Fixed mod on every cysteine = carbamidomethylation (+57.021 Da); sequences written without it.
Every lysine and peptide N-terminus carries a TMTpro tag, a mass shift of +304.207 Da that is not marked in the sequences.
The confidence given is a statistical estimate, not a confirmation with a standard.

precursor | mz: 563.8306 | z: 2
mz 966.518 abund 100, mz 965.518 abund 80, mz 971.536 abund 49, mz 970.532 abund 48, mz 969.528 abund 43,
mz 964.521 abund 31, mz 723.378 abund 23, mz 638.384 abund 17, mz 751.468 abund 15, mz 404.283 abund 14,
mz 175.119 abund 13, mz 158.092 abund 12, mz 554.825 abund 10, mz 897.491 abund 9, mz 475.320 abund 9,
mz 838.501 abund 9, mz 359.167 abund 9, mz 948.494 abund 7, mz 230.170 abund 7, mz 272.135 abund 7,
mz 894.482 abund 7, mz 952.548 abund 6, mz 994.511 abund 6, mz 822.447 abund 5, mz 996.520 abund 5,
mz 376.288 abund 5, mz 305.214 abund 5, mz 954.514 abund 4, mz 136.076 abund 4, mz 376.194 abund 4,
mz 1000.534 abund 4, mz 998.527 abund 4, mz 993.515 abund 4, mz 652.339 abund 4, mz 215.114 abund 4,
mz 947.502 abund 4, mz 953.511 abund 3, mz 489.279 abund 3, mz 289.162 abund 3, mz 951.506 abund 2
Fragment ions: 175.119 -> y1 +R; 289.162 -> y3 +GG; 376.194 -> y4 +S; 489.279 -> y5 +L; 652.339 -> y6 +Y; 723.378 -> y7 +A; 404.283 -> b1 +V; 475.320 -> b2 +A; 638.384 -> b3 +Y; 751.468 -> b4 +L; 838.501 -> b5 +S; 952.548 -> b7 +GG; 158.092 -> y1-NH3; 215.114 -> y2-NH3; 272.135 -> y3-NH3; 359.167 -> y4-NH3; 376.288 -> a1; 554.825 -> precursor-H2O 2+; 136.076 -> Imm-Y; 305.214 -> whole tag
Proposed peptide: VAYLSGGR
How sure: 99%
Formula: C44[13C]7H84N12[15N]2O14 | Calculated mass: 1125.6467 Da | Precursor error: -0.0 ppm | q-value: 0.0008 | From protein: Triple functional domain protein (Trio, Q0KL02) | Position in protein: 73-80 | Protein's organism: Mus musculus | Measured neutral mass: 1125.647 Da | Order not fixed by the main ion series: none

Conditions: Species of origin: Mus musculus. Experimental condition: extract: streptavidin-enriched biotinylated proteins; fraction: fraction 8. Protease for the digest: trypsin. Fragmented by HCD.